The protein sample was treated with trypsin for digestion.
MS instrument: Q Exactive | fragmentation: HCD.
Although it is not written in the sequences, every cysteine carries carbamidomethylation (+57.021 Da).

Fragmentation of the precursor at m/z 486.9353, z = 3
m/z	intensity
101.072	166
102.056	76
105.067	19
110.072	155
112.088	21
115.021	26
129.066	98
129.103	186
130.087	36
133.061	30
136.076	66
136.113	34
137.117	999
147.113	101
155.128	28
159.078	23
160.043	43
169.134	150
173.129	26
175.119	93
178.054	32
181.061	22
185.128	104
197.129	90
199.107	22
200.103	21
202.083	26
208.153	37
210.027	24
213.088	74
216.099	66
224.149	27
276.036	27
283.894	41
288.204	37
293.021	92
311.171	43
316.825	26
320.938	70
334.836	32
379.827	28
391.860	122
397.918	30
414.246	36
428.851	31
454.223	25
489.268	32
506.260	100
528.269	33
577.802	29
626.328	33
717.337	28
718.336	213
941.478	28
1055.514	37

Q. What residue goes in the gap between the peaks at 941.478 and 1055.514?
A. A difference of 114.036 is observed; it matches asparagine (N), residue mass 114.043.

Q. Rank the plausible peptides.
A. AK(+8.01)PVNSK(+8.01)PDSAYR(+10.01)
Reliability: 99%
Other possibilities: none

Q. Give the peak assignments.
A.
- 136.076: immonium Y
- 185.128: y1
- 208.153: b2
- 506.260: y4
- 528.269: y9^2
- 577.802: y10^2
- 626.328: y11^2
- 718.336: y6
- 941.478: y8
- 1055.514: y9

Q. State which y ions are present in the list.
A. y1, y4, y6, y8, y9, y10 and y11.

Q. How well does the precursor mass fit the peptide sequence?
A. Theoretical m/z 486.9352; mass error +0.3 ppm.

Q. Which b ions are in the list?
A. b2.